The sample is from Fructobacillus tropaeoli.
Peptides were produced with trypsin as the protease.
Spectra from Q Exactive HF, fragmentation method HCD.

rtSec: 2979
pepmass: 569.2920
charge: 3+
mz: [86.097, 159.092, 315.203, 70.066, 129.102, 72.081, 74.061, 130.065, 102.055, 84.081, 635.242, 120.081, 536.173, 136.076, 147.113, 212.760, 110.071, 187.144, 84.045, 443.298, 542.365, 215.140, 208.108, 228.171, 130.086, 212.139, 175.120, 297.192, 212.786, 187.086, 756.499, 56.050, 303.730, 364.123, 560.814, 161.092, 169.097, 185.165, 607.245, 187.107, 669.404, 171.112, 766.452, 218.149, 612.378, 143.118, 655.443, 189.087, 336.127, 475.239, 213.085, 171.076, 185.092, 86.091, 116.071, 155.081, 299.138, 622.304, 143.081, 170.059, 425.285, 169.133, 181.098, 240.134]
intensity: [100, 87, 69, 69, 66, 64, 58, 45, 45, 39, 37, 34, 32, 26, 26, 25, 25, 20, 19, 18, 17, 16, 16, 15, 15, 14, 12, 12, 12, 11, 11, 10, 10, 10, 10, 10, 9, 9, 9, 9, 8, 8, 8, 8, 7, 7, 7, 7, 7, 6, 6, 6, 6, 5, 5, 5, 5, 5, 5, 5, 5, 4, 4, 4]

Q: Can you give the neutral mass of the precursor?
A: Result 1704.854 Da; calc: (m/z − 1.00728) × 3.

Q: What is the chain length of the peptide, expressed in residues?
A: Peptide length = 15 residues.

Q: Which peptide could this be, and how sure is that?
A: {"(pyro)-QDHGDVWETLVKPAK": "very strong, 99%"}

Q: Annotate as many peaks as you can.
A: 70.066 = P immonium, 72.081 = V immonium, 74.061 = y1++, 84.045 = a1, 84.081 = K-NH3 immonium, 86.097 = L/I immonium, 102.055 = E immonium, 110.071 = H immonium, 129.102 = y1-H2O, 130.086 = y1-NH3, 147.113 = y1, 159.092 = W immonium, 169.097 = int(PA), 187.144 = int(TL-CO), 215.140 = int(TL), 218.149 = y2, 228.171 = int(VK), 297.192 = y3-H2O, 315.203 = y3, 336.127 = a3, 364.123 = b3, 425.285 = y4-H2O, 443.298 = y4, 536.173 = b5, 542.365 = y5, 607.245 = a6, 635.242 = b6, 655.443 = y6, 756.499 = y7